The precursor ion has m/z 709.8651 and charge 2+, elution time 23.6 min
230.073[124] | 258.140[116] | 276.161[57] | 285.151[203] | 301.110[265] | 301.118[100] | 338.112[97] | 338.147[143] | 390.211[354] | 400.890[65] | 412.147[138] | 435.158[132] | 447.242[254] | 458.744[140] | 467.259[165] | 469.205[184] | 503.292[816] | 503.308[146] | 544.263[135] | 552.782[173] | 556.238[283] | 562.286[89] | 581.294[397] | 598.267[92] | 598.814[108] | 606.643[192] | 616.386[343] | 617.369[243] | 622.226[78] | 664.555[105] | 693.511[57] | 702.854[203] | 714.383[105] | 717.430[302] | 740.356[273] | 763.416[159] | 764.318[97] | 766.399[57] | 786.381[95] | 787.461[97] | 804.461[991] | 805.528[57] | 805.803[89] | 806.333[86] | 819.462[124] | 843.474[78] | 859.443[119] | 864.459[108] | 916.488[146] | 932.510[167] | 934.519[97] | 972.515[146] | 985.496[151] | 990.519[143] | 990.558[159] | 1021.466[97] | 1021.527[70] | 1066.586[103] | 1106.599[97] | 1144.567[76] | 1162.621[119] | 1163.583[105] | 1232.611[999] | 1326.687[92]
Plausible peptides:
1. SVAGDGQSTLINTR (secure)
Mods: none; Elemental formula: C57H99N19O23; Explained intensity: 44%; Backbone bonds with an ion: 10 of 13; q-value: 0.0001; From protein: TonB-dependent receptor (CCNA_03249, A0A0H3CBW4); Species: Caulobacter vibrioides; Neutral mass: 1417.716 Da; Residues whose order the peaks leave open: S1-V2, D5-G6, T13-R14
Fragment assignments:
276.161 y2
390.211 y3
469.205 b6-H2O
503.292 y4
544.263 y10-NH3^2+
552.782 y10^2+
581.294 y11^2+
616.386 y5
717.430 y6
804.461 y7
932.510 y8
972.515 y9-NH3
1144.567 y11-NH3
1232.611 y12

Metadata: The sample is from Caulobacter vibrioides NA1000. Recorded for this sample: strain: NA1000; medium: PYE. Digestion enzyme: trypsin. Recorded on timsTOF Pro.